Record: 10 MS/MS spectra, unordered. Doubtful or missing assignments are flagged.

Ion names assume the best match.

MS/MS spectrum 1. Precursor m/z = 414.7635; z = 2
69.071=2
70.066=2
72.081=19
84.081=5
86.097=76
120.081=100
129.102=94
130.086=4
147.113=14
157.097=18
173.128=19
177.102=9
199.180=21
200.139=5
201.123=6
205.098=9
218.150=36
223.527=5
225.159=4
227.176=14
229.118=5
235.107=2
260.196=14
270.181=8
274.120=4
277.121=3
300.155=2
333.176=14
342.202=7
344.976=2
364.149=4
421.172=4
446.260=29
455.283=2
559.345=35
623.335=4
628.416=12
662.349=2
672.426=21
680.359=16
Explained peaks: 147.113 (y1+), 218.150 (y2+), 333.176 (y3+), 446.260 (y4+), 559.345 (y5+), 672.426 (y6+), 157.097 (b2+), 270.181 (b3+), 130.086 (y1-NH3+), 200.139 (y2-H2O+), 201.123 (y2-NH3+), 129.102 (a2+), 199.180 (IL-CO internal), 227.176 (IL internal), 229.118 (LD internal), 300.155 (LDA internal), 342.202 (LLD internal), 455.283 (ILLD internal), 72.081 (imm V), 84.081 (imm K-NH3), 86.097 (imm L/I)
Top hit: GVILLDAK
Certainty: 0.99
Mods: none | Explained intensity: 67% | Bond coverage: 6 of 7 | Order not fixed by the main ion series: G1-V2

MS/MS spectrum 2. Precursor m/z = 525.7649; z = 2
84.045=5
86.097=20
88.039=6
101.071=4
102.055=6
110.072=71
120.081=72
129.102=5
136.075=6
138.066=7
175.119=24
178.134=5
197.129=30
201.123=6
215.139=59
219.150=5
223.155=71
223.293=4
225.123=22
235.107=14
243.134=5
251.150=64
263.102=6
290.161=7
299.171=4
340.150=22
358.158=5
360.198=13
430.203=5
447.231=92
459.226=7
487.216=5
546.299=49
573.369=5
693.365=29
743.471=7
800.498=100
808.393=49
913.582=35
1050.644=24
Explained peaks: 175.119 (y1+), 360.198 (y3+), 447.231 (y4+), 546.299 (y5+), 693.365 (y6+), 808.393 (y7+), 243.134 (b2+), 358.158 (b3+), 430.203 (y4-NH3+), 225.123 (b2-H2O+), 340.150 (b3-H2O+), 487.216 (b4-H2O+), 102.055 (a1+), 215.139 (a2+), 235.107 (DF-CO internal), 263.102 (DF internal), 84.045 (imm E-H2O), 86.097 (imm L/I), 88.039 (imm D), 101.071 (imm Q), 120.081 (imm F)
Top hit: ELDFVSGQR
Certainty: 0.99
Mods: none | Explained intensity: 52% | Bond coverage: 6 of 8 | Order not fixed by the main ion series: E1-L2, G7-Q8

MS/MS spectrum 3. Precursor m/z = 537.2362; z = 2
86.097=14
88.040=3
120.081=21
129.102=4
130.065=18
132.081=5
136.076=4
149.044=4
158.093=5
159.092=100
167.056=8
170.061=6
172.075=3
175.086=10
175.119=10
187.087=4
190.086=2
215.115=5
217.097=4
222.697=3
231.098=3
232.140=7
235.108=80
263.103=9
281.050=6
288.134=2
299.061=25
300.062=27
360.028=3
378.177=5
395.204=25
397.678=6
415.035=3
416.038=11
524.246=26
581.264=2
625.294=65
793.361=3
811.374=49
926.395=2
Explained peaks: 175.119 (y1+), 232.140 (y2+), 395.204 (y3+), 524.246 (y4+), 625.294 (y5+), 811.374 (y6+), 263.103 (b2+), 158.093 (y1-NH3+), 215.115 (y2-NH3+), 378.177 (y3-NH3+), 793.361 (y6-H2O+), 397.678 (y6-NH3++), 88.040 (a1+), 235.108 (a2+), 231.098 (TE internal), 288.134 (WT internal), 120.081 (imm F), 136.076 (imm Y), 159.092 (imm W)
Top hit: DFWTEYGR
Certainty: 0.99
Mods: none | Explained intensity: 72% | Bond coverage: 6 of 7 | Order not fixed by the main ion series: D1-F2

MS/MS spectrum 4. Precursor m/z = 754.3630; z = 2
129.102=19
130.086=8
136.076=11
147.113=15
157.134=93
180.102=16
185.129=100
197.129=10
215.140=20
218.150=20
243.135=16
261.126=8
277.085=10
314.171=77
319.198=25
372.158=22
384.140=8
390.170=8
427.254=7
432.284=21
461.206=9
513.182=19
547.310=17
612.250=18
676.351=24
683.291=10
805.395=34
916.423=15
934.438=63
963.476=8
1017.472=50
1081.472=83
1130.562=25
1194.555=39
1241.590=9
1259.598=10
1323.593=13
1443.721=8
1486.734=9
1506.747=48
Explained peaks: 147.113 (y1+), 218.150 (y2+), 319.198 (y3+), 432.284 (y4+), 547.310 (y5+), 676.351 (y6+), 805.395 (y7+), 934.438 (y8+), 1081.472 (y9+), 1194.555 (y10+), 1323.593 (y11+), 185.129 (b2+), 314.171 (b3+), 427.254 (b4+), 129.102 (y1-H2O+), 130.086 (y1-NH3+), 916.423 (y8-H2O+), 1017.472 (y9-CH4SO+), 1130.562 (y10-CH4SO+), 1259.598 (y11-CH4SO+), 157.134 (a2+), 197.129 (LT-H2O internal), 215.140 (LT internal), 243.135 (LE internal), 261.126 (IM[Oxidation] internal), 277.085 (M[Oxidation]E internal), 372.158 (EIM[Oxidation]-H2O internal), 390.170 (EIM[Oxidation] internal)
Top hit: ALEIM[Oxidation]EEEDLTAK
Certainty: 0.99
Mods: oxidation on M5 | Explained intensity: 83% | Bond coverage: 11 of 12 | Order not fixed by the main ion series: A1-L2

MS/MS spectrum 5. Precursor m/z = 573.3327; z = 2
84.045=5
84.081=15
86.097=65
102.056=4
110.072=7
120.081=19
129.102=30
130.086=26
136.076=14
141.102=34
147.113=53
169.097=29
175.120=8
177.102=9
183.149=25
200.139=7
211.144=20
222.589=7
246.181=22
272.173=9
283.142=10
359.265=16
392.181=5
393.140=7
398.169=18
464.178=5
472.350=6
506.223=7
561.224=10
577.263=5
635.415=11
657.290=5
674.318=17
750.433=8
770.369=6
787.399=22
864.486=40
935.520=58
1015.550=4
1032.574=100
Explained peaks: 147.113 (y1+), 246.181 (y2+), 359.265 (y3+), 472.350 (y4+), 635.415 (y5+), 750.433 (y6+), 864.486 (y7+), 935.520 (y8+), 1032.574 (y9+), 211.144 (b2+), 674.318 (b6+), 787.399 (b7+), 129.102 (y1-H2O+), 130.086 (y1-NH3+), 1015.550 (y9-NH3+), 657.290 (b6-NH3+), 770.369 (b7-NH3+), 183.149 (a2+), 141.102 (PA-CO internal), 169.097 (PA internal), 283.142 (PAN internal), 392.181 (DYI internal), 393.140 (NDY internal), 398.169 (PAND internal), 464.178 (ANDY internal), 506.223 (NDYI internal), 84.081 (imm K-NH3), 86.097 (imm L/I), 136.076 (imm Y)
Top hit: LPANDYILVK
Certainty: 0.99
Mods: none | Explained intensity: 88% | Bond coverage: 9 of 9 | Order not fixed by the main ion series: none

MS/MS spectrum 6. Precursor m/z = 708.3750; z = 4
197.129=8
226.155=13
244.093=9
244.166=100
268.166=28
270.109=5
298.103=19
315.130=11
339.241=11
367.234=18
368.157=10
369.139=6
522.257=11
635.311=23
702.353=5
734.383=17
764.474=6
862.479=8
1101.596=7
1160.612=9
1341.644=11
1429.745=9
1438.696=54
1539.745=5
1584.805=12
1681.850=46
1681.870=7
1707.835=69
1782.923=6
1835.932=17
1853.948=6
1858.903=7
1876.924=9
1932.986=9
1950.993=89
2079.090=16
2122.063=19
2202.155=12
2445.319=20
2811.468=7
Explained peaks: 244.166 (y2+), 522.257 (y4+), 1584.805 (y14+), 1681.850 (y15+), 1853.948 (y17+), 1950.993 (y18+), 2079.090 (y19+), 2445.319 (y23+), 244.093 (b2+), 315.130 (b3+), 226.155 (y2-H2O+), 1835.932 (y17-H2O+), 1932.986 (y18-H2O+), 298.103 (b3-NH3+), 368.157 (b4-H2O+), 369.139 (b4-NH3+), 635.311 (b7-H2O+), 734.383 (b8-H2O+), 862.479 (b9-H2O+), 197.129 (PV internal), 268.166 (APV internal), 367.234 (PVAV internal)
Top hit: QDAAPVAVKPATPPAERPAIVNDYDPK
Certainty: 0.90
Mods: none | Explained intensity: 66% | Bond coverage: 10 of 26 | Order not fixed by the main ion series: Q1-D2, P5-V8, A11-T12, P14-D23, Y24-D25, P26-K27

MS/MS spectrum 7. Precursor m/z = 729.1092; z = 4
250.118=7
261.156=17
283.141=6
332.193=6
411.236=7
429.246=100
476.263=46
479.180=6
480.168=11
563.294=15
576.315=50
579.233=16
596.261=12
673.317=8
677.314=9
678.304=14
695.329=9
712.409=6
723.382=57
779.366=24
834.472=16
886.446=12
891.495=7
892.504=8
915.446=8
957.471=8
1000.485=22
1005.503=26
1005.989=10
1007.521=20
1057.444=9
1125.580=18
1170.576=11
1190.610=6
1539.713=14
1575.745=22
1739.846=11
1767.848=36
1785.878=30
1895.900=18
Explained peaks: 261.156 (y3+), 332.193 (y4+), 429.246 (y5+), 576.315 (y6+), 723.382 (y7+), 886.446 (y8+), 1000.485 (y9+), 596.261 (b5+), 695.329 (b6+), 1575.745 (b13+), 1785.878 (b15+), 957.471 (b16++), 479.180 (b4-H2O+), 480.168 (b4-NH3+), 579.233 (b5-NH3+), 677.314 (b6-H2O+), 678.304 (b6-NH3+), 1057.444 (b9-NH3+), 779.366 (b13-H2O++), 283.141 (PAGG internal)
Top hit: QAC[Carbamidomethyl]HVVYTDFRPTPLQNYFFPAGGK
Certainty: 0.90
Mods: carbamidomethylation on C3 | Explained intensity: 60% | Bond coverage: 11 of 24 | Order not fixed by the main ion series: Q1-V5, Y7-T13, P14-L15, G23-K25

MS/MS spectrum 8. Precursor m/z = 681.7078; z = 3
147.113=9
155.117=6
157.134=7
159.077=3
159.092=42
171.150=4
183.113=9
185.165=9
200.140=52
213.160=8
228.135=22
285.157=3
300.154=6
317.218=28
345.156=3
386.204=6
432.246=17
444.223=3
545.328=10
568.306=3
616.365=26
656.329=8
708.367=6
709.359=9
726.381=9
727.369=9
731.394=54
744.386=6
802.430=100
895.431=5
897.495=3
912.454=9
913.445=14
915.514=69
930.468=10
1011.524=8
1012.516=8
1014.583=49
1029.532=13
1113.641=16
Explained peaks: 147.113 (y1+), 317.218 (y3+), 432.246 (y4+), 545.328 (y5+), 616.365 (y6+), 731.394 (y7+), 802.430 (y8+), 915.514 (y9+), 1014.583 (y10+), 1113.641 (y11+), 228.135 (b2+), 285.157 (b3+), 386.204 (b4+), 744.386 (b8+), 930.468 (b9+), 1029.532 (b10+), 897.495 (y9-H2O+), 568.306 (b6-H2O+), 656.329 (b7-NH3+), 726.381 (b8-H2O+), 727.369 (b8-NH3+), 912.454 (b9-H2O+), 913.445 (b9-NH3+), 1011.524 (b10-H2O+), 1012.516 (b10-NH3+), 200.140 (a2+), 159.077 (GT internal), 185.165 (VL-CO internal), 213.160 (VL internal), 300.154 (LAD internal), 345.156 (SAW internal), 444.223 (SAWV internal), 159.092 (imm W)
Top hit: NLGTSISAWVVLADALDGIK
Certainty: 0.99
Mods: none | Explained intensity: 93% | Bond coverage: 14 of 19 | Order not fixed by the main ion series: N1-L2, S5-A8, G18-I19

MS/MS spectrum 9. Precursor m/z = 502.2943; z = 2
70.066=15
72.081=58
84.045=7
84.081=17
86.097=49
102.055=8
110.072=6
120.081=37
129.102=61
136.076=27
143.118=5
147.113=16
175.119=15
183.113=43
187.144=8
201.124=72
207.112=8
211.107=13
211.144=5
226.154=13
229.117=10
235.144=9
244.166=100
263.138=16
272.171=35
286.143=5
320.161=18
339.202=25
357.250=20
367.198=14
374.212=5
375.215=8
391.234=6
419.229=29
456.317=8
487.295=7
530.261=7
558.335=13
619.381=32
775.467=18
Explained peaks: none made
Top hit: unknown

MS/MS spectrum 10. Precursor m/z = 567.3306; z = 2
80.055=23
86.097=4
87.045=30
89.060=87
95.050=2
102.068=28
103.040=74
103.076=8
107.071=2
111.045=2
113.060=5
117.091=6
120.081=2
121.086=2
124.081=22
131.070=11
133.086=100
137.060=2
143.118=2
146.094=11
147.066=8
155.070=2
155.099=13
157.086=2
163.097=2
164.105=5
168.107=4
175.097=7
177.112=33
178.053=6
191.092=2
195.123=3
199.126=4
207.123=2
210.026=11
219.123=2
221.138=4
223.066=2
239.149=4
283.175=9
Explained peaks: none made
Top hit: unknown

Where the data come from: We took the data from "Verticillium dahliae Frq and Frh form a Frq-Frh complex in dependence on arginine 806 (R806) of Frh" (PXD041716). The sample originates from Verticillium dahliae JR2. The digest was prepared with trypsin. Run on Q Exactive HF. Fragments with a clear isotope pattern were recalculated as singly charged ions.